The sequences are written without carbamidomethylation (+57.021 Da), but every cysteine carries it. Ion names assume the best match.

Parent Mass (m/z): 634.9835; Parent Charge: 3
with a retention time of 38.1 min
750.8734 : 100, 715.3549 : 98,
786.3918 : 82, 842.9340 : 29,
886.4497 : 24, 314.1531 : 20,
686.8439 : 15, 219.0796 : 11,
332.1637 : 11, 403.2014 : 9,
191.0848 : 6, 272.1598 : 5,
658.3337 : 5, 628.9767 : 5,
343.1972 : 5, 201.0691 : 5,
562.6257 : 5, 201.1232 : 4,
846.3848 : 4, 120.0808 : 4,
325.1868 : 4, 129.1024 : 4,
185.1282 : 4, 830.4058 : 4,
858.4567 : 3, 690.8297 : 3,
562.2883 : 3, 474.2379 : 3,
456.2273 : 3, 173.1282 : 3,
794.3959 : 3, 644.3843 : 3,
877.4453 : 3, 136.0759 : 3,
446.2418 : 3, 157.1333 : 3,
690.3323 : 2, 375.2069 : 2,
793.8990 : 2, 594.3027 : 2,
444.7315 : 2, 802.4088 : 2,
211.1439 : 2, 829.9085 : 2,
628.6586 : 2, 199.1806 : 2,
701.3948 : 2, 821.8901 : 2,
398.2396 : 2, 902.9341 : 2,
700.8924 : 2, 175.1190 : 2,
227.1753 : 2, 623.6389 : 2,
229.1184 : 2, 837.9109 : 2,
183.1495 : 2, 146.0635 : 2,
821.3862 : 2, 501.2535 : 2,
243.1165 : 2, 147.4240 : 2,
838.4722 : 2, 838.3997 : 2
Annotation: 157.1333 is internal-LA-CO, 173.1282 is internal-SL-CO, 175.1190 is y1, 185.1282 is internal-LA, 191.0848 is a2, 201.0691 is b2-H2O, 201.1232 is internal-SL, 219.0796 is b2, 229.1184 is internal-LD, 272.1598 is internal-SLA, 314.1531 is b3-H2O, 332.1637 is b3, 343.1972 is internal-SLAA, 375.2069 is a4, 403.2014 is b4, 444.7315 is y7(2+), 446.2418 is a5, 456.2273 is b5-H2O, 474.2379 is b5, 562.2883 is y17(3+), 562.6257 is y17(3+) iso1, 594.3027 is y10(2+), 628.9767 is prec-H2O(3+), 644.3843 is y5, 658.3337 is y12(2+), 686.8439 is y13(2+), 715.3549 is y14(2+), 750.8734 is y15(2+), 786.3918 is y16(2+), 842.9340 is y17(2+), 877.4453 is y18-H2O(2+), 886.4497 is y18(2+)
Matches:
- MSLAAGGGAALDEDLERAR (very high)
Precursor mass error: +1.1 ppm | Intensity explained: 86% | Bonds covered: 11 of 18

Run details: Sample conditions: run type: standard. Note that fragmentation was by HCD. No biological sample was used; the peptides were synthesised.